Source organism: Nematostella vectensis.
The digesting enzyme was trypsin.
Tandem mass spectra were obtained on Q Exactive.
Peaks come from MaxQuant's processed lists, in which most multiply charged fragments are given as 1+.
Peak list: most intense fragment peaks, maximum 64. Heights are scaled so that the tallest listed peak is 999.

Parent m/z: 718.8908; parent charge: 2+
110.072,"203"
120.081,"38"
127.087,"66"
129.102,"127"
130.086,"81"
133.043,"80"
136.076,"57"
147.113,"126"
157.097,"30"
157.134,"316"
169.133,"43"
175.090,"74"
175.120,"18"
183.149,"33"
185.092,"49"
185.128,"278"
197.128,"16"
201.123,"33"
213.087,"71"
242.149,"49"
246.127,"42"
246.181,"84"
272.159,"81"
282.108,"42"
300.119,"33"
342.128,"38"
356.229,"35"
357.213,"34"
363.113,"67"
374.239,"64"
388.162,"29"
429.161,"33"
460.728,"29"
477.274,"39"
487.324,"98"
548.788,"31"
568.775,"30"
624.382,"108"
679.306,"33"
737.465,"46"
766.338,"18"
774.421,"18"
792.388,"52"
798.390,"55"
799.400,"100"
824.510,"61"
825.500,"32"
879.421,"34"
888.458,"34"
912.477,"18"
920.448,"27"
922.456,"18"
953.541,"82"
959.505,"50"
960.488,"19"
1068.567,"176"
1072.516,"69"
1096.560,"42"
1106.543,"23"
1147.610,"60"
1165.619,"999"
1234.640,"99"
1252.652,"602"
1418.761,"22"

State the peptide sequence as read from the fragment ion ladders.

A precursor at m/z 718.8908 with charge 2+ means a neutral mass of 1435.767 Da.

The y series goes from the C-terminus, and its starting value is water plus a proton (19.018):
y1 147.113: +128.095 = K
y2 246.181: +99.068 = V
y3 374.239: +128.058 = Q
y4 487.324: +113.085 = L/I
y5 624.382: +137.058 = H
y6 737.465: +113.083 = L/I
y8 953.541: +216.076 = a mass that would fit D + T, or E + S
y9 1068.567: +115.026 = D
y10 1165.619: +97.052 = P
y11 1252.652: +87.033 = S
The last y ion falls 184.12 short of MH+, which corresponds to a mass that would fit A + L/I

Beginning at a proton (1.007), read the b ions from the N-terminus:
b2 185.128: +184.121 = a mass that would fit A + L/I
b3 272.159: +87.031 = S

Reading, N- to C-terminus: [184.121 Da]SPD[216.076 Da]LHLQVK (unresolved stretches are given as masses). Leu and Ile weigh the same, so both are written L.

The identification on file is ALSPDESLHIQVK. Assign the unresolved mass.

184.121: AL, 184.121 by calculation
216.076: ES, 216.075 by calculation
The peptide's calculated mass is 1435.767 Da.

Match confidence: firm, 99%
Explained peaks: 1165.619 (y10), 1252.652 (y11), 157.134 (a2), 185.128 (b2), 110.072 (immonium H), 1068.567 (y9), 129.102 (y1-H2O), 147.113 (y1), 624.382 (y5), 1234.640 (y11-H2O), 487.324 (y4), 246.181 (y2), 953.541 (y8), 272.159 (b3), 130.086 (y1-NH3), 213.087 (int PD), 374.239 (y3), 1147.610 (y10-H2O), 242.149 (int IQ), 185.092 (int SP), 737.465 (y6), 282.108 (int SPD-H2O), 477.274 (y8(2+)), 342.128 (int PDE), 356.229 (y3-H2O), 357.213 (y3-NH3), 679.306 (int PDESLH), 201.123 (int LS), 300.119 (int SPD), 429.161 (int SPDE), 157.097 (int SP-CO)